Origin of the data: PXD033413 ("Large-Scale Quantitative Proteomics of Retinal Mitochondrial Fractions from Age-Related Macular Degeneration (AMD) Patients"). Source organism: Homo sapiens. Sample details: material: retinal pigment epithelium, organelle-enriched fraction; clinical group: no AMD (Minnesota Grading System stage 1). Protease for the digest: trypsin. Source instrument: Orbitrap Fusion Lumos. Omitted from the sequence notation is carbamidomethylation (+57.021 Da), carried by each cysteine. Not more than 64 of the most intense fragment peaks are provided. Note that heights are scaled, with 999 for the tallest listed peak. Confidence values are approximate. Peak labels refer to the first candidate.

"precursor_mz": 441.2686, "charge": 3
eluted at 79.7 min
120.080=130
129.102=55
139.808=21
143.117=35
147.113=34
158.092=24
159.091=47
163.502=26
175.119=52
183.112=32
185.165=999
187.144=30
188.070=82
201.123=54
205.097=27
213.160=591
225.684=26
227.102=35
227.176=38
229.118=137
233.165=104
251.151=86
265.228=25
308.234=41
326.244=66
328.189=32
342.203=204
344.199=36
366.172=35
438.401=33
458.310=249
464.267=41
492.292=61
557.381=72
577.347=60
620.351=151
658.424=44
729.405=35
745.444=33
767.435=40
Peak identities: 175.119: y1 +R; 458.310: y4 +GIL; 557.381: y5 +V; 658.424: y6 +T; 251.151: b2 +IH; 464.267: b4 +VN; 577.347: b5 +L; 158.092: y1-NH3
Assignment: IHVNLSTVGILR - 99%
Error: -2.9 ppm
Cleavages seen: 7 of 11
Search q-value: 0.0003
Protein: Retinal guanylyl cyclase 1 (GUCY2D, Q02846)
Residues: 1018-1029
Organism: Homo sapiens
Order not shown by the fragments: I1-H2, V3-N4, G9-L11